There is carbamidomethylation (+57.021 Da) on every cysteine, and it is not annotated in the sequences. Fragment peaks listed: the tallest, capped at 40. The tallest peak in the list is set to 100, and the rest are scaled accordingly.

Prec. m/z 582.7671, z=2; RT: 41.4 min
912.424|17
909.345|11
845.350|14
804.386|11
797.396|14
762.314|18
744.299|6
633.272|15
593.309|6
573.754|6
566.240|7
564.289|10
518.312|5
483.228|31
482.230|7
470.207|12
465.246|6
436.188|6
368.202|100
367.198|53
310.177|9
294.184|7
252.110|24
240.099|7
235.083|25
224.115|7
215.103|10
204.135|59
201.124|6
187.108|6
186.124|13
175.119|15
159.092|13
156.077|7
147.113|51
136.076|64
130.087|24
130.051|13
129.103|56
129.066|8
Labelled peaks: y1 +R = 175.119, y7 = 804.386, b6 = 633.272, b7 +E = 762.314, b7-H2O = 744.299, precursor-H2O²⁺ = 573.754, immonium W = 159.092
Shortlist:
- SSWSANEEVR, 0.90
Modifications: none
Calculated monoisotopic mass: 1163.5207 Da
Mass error: -0.9 ppm
Backbone bonds with an ion: 4 of 9
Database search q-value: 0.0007
Order not shown by the fragments: S1-W3, S4-N6, E8-V9

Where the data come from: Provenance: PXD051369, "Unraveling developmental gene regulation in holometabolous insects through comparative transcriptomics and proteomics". The analysed material came from Bombyx mori. Sample details: material: whole animal; time: pupa, day 3 post-pupation; stage: pupa. Proteins were cut into peptides with trypsin. The peptide ions were fragmented by HCD; the mass spectrometer was Orbitrap Exploris 480.